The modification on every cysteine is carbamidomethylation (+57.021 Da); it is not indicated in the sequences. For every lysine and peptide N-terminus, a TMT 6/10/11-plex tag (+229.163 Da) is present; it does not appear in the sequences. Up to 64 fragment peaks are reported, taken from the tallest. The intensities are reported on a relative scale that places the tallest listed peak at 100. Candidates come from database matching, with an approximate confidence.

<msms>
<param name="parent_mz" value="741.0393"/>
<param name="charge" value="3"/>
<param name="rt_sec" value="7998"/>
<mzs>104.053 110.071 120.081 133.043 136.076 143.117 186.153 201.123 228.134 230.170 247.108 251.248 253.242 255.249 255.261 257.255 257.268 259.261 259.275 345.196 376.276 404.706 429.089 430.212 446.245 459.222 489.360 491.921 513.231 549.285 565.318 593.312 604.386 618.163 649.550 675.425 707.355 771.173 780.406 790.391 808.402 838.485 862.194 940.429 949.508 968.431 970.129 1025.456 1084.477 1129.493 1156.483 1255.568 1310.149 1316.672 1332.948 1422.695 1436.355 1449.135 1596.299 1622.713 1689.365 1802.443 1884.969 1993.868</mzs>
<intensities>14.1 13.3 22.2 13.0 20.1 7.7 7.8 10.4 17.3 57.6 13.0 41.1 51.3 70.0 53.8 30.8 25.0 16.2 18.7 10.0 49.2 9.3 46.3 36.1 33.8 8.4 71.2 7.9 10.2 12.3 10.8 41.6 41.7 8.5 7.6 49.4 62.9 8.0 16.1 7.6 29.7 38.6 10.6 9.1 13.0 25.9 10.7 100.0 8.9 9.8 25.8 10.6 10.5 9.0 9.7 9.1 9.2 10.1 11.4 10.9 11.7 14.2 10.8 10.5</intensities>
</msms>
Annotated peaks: 376.28 y(1) +K, 489.36 y(2) +I, 604.39 y(3) +D, 675.43 y(4) +A, 838.49 y(5) +Y, 345.20 b(1) +D, 446.25 b(2) +T, 593.31 b(3) +F, 707.36 b(4) +N, 808.40 b(5) +T, 968.43 b(6) +C, 1025.46 b(7) +G, 1156.48 b(8) +M, 1255.57 b(9) +V, 949.51 y(6)-NH3, 790.39 b(5)-H2O, 565.32 a(3), 780.41 a(5), 228.13 internal-VQ, 104.05 Imm-M, 120.08 Imm-F, 133.04 Imm-C(cam), 136.08 Imm-Y, 230.17 cleaved tag
Interpretation: DTFNTCGMVQYADIK
Confidence in the match: 0.99
Precursor mass error: -0.0 ppm; Matched intensity: 53%; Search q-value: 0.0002; Observed mass: 2220.096 Da; Order not fixed by the main ion series: none

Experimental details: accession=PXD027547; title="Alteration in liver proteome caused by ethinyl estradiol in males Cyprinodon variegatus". The sample is from Cyprinodon variegatus. Experimental condition: run type: fraction series; material: liver; sex: male; TMT mix: 5 ethinyl estradiol 100 ng/L pools and 5 solvent control (DMSO) pools; time: 7 days exposure. Peptides were generated by digestion with trypsin. Instrument | LTQ Orbitrap Elite.